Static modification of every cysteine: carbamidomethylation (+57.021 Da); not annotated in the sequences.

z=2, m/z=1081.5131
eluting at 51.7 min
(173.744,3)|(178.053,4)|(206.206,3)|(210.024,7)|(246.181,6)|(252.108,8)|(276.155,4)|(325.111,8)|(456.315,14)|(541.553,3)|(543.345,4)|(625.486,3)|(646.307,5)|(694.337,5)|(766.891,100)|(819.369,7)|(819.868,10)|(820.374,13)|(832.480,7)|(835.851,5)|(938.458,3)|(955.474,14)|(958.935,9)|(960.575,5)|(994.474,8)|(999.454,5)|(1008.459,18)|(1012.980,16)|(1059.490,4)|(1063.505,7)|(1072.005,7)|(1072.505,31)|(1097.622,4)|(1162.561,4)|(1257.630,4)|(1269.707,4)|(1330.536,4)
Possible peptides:
1) HN[Deamidated]SYTCEATHKTSTSPIVK 0.55
Neutral mass: 2161.012 Da
Annotation:
246.181  y2
456.315  y4
543.345  y5
832.480  y8
960.575  y9
1097.622  y10
1269.707  y12
955.474  y17 2+
1012.980  y18 2+
1330.536  b11
958.935  b17 2+
1008.459  b18 2+
999.454  b18-H2O 2+
1072.505  precursor-H2O 2+

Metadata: The study's record names Homo sapiens and Mus musculus. Peptides were produced with trypsin as the protease. Mass spectrometer used: Q Exactive.